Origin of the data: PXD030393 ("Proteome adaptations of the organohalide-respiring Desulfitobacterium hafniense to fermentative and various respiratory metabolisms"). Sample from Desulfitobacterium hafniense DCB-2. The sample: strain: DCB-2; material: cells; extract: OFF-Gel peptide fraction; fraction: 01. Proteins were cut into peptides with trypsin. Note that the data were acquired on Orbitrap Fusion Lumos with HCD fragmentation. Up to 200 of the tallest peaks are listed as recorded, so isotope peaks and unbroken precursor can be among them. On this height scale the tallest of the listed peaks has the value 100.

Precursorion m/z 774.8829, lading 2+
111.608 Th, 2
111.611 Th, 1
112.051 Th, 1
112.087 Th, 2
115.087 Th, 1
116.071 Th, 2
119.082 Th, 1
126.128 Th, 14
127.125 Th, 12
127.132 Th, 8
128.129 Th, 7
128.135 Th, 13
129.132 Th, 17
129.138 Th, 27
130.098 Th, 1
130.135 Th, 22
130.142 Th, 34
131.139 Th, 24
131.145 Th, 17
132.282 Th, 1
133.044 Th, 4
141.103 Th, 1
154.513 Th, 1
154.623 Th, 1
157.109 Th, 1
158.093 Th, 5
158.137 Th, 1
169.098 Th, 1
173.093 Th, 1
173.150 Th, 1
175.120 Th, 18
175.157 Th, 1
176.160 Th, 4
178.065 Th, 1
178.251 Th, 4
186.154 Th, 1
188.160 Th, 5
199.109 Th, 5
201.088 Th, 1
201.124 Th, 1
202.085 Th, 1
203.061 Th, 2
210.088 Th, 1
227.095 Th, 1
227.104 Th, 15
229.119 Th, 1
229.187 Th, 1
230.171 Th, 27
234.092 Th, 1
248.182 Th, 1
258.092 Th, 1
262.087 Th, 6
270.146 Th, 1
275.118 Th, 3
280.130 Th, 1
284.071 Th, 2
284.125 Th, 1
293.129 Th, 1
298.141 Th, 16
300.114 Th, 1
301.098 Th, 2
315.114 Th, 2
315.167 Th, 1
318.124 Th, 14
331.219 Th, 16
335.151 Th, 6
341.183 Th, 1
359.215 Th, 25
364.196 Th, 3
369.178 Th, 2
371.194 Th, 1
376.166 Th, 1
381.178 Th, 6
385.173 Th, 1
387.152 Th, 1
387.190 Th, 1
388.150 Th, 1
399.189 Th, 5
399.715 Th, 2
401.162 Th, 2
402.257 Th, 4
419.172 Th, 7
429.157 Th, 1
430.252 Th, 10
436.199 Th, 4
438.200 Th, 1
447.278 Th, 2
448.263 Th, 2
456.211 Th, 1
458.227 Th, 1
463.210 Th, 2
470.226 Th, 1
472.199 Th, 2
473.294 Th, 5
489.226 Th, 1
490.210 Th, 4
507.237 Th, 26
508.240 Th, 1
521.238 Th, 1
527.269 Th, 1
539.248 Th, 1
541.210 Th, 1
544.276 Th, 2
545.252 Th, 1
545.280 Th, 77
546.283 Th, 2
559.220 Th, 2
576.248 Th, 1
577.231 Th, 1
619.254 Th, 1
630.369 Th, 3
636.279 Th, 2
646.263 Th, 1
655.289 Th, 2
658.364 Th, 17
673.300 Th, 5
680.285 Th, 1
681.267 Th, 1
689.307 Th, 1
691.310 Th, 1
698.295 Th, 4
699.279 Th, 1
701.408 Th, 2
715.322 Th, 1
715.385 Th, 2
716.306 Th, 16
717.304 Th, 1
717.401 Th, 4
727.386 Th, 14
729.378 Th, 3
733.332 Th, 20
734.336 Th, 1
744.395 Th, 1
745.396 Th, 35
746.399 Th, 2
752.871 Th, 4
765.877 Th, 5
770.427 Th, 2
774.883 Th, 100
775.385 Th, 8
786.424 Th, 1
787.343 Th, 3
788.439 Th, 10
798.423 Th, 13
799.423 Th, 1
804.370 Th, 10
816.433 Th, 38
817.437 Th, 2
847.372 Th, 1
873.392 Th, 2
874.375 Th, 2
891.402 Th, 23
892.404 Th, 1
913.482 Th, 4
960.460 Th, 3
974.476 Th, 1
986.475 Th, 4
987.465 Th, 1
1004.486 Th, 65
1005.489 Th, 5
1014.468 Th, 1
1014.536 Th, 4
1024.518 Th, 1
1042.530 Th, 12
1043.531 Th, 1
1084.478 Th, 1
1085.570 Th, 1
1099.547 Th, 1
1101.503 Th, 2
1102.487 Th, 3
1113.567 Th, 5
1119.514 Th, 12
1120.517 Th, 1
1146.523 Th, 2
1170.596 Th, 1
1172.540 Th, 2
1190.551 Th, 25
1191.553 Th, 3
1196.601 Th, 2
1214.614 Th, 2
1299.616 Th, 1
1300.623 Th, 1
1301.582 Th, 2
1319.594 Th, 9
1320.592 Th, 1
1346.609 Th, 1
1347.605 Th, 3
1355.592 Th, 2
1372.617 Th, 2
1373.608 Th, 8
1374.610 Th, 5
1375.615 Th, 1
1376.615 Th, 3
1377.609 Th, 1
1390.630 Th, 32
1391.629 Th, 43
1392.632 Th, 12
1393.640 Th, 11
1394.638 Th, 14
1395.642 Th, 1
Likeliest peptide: [TMT6plex]-EADISAPEATC[Carbamidomethyl]R
Confidence: 0.99
Modifications: a TMT 6/10/11-plex tag on the N-terminus and carbamidomethylation on C11
Formula: C60[13C]4H106N17[15N]O24S
Precursor error: +3.9 ppm
Share of listed intensity explained: 78%
Bonds covered: 11 of 11
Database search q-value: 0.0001
From protein: Acetate kinase (ackA, B8FRT2)
Organism: Desulfitobacterium hafniense
Residues the ladder does not order: none
Identified fragments: 175.120 y1; 335.151 y2; 436.199 y3; 507.237 y4; 636.279 y5; 733.332 y6; 804.370 y7; 891.402 y8; 1004.486 y9; 1119.514 y10; 1190.551 y11; 359.215 b1; 430.252 b2; 545.280 b3; 658.364 b4; 745.396 b5; 816.433 b6; 913.482 b7; 1042.530 b8; 1113.567 b9; 1214.614 b10; 157.109 y1-H2O; 158.093 y1-NH3; 318.124 y2-NH3; 419.172 y3-NH3; 489.226 y4-H2O; 490.210 y4-NH3; 619.254 y5-NH3; 715.322 y6-H2O; 716.306 y6-NH3; 787.343 y7-NH3; 873.392 y8-H2O; 874.375 y8-NH3; 986.475 y9-H2O; 987.465 y9-NH3; 1101.503 y10-H2O; 1102.487 y10-NH3; 1172.540 y11-H2O; 527.269 b3-H2O; 727.386 b5-H2O; 798.423 b6-H2O; 1024.518 b8-H2O; 1196.601 b10-H2O; 331.219 a1; 402.257 a2; 630.369 a4; 717.401 a5; 788.439 a6; 1014.536 a8; 1085.570 a9; 765.877 precursor-H2O 2+; 774.883 precursor 2+; 141.103 internal-AP-CO; 169.098 internal-AP; 173.093 internal-AT; 199.109 internal-PE-CO; 201.088 internal-EA; 201.124 internal-IS; 227.104 internal-PE; 229.119 internal-DI; 234.092 internal-TC[Carbamidomethyl]-CO; 262.087 internal-TC[Carbamidomethyl]; 280.130 internal-APE-H2O; 298.141 internal-APE; 369.178 internal-APEA; 385.173 internal-SAPE; 387.190 internal-ADIS; 399.189 internal-PEAT; 559.220 internal-PEATC[Carbamidomethyl]; 112.087 Imm-R-NH3; 133.044 Imm-C(cam); 230.171 tag ion; 126.128 reporter; 127.125 reporter; 127.132 reporter; 128.129 reporter; 128.135 reporter; 129.132 reporter; 129.138 reporter; 130.135 reporter; 130.142 reporter; 131.139 reporter; 131.145 reporter; 508.240 y4 M+1; 546.283 b3 M+1; 717.304 y6-NH3 M+1; 734.336 y6 M+1; 746.399 b5 M+1; 775.385 precursor 2+ M+1; 799.423 b6-H2O M+1; 817.437 b6 M+1; 892.404 y8 M+1; 1005.489 y9 M+1; 1043.531 b8 M+1; 1120.517 y10 M+1; 1191.553 y11 M+1